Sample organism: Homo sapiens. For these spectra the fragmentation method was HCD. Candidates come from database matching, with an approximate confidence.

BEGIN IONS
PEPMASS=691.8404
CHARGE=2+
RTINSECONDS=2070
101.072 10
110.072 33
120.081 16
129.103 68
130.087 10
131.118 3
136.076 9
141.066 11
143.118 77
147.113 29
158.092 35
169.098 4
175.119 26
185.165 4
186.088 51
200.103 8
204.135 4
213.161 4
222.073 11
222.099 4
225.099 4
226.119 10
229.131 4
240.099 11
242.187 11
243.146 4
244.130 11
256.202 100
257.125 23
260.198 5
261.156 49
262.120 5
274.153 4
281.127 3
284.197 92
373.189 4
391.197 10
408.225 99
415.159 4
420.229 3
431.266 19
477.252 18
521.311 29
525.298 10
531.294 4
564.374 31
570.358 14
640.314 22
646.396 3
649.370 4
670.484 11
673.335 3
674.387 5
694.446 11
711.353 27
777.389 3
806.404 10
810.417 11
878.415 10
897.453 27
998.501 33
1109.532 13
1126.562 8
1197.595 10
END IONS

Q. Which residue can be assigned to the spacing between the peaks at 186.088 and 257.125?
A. For a gap of 71.037, the match is alanine (A), with residue mass 71.037.

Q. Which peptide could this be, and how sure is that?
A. NAAQTSVAYGC[Carbamidomethyl]IK
Reliability: secure

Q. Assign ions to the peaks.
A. 101.072 immonium Q, 129.103 y1-H2O, 130.087 y1-NH3, 136.076 immonium Y, 147.113 y1, 158.092 a2, 186.088 b2, 229.131 a3, 240.099 b3-NH3, 242.187 y2-H2O, 257.125 b3, 260.198 y2, 391.197 int. VAYG, 420.229 y3, 477.252 y4, 640.314 y5, 711.353 y6, 810.417 y7, 897.453 y8, 998.501 y9, 1109.532 y10-NH3, 1126.562 y10, 1197.595 y11

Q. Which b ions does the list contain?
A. b2 and b3.

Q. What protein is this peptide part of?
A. Arginine--tRNA ligase, cytoplasmic (RARS1, P54136), residues 492 to 504.

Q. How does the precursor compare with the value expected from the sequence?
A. That is an error of +0.2 ppm, since the calculated m/z is 691.8403.